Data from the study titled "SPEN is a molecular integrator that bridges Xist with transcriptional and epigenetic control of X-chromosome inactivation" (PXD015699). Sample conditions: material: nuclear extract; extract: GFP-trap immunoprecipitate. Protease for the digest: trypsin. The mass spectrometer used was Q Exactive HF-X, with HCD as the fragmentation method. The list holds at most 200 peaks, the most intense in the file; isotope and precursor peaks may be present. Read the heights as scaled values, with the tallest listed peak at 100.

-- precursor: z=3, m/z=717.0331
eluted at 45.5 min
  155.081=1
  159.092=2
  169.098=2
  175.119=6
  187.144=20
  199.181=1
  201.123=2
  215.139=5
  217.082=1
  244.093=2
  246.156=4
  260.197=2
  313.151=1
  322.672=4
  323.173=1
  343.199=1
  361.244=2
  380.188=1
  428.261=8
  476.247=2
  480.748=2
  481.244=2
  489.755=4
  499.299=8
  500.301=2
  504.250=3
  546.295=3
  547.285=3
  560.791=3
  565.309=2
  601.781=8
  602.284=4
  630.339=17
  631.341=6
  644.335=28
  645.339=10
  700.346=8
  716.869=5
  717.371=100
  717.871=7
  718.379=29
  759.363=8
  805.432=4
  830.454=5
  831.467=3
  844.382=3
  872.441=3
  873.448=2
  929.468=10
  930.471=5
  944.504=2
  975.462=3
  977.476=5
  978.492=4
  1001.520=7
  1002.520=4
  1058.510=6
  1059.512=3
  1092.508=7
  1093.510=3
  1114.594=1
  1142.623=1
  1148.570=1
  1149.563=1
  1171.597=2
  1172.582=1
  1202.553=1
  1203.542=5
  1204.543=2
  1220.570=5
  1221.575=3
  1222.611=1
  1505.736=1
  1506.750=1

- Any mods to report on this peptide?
  Nope.

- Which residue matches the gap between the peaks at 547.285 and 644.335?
  The spacing of 97.050 matches proline (P), whose residue mass is 97.053.

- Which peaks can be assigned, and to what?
  175.119: y1; 246.156: y2; 313.151: internal PSQ; 322.672: y6^2; 323.173: y6^2 M+1; 380.188: y7^2; 476.247: y4; 480.748: b9-H2O^2; 489.755: b9^2; 546.295: b10^2; 547.285: y5; 565.309: b5; 644.335: y6; 645.339: y6 M+1; 759.363: y7; 872.441: y8; 873.448: y8 M+1; 929.468: y9; 930.471: y9 M+1; 978.492: b9; 1058.510: y10; 1059.512: y10 M+1; 1171.597: y11

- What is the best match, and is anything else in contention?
  KDLAHTPSQLEGLDPATEAR
Match confidence: 99%

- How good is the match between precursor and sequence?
  The expected m/z is 717.0343, making the error -1.7 ppm.

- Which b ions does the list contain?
  b5, b9 and b10.

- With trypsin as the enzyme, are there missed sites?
  The sequence shows 1: after K1.

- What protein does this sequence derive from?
  Cyclin-K (Ccnk, O88874), residues 29 to 48.